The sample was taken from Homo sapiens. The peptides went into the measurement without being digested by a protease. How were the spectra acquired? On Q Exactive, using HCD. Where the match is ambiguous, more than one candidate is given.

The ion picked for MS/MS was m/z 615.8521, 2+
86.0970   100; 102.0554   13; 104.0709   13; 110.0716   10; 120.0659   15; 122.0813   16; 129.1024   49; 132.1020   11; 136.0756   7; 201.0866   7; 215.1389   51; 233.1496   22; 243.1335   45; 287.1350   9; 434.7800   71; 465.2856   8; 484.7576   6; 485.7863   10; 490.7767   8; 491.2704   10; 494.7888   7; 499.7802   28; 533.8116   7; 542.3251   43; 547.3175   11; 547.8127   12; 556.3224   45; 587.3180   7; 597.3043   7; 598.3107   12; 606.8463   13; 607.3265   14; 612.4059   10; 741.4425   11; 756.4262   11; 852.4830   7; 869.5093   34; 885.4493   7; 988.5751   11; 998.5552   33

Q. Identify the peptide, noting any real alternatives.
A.
- LEKKIEQELT (confidence 99%)

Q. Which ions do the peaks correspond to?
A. 120.0659 y1 +T | 233.1496 y2 +L | 988.5751 y8 | 494.7888 y8^2 | 243.1335 b2 +LE | 612.4059 b5 +KKI | 869.5093 b7 +EQ | 998.5552 b8 +E | 499.7802 b8^2 | 556.3224 b9^2 +L | 102.0554 y1-H2O | 485.7863 y8-H2O^2 | 852.4830 b7-NH3 | 490.7767 b8-H2O^2 | 491.2704 b8-NH3^2 | 547.3175 b9-H2O^2 | 547.8127 b9-NH3^2 | 215.1389 a2 | 606.8463 precursor-H2O^2 | 86.0970 imm. L/I

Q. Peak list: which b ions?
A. b2, b5, b7, b8 and b9.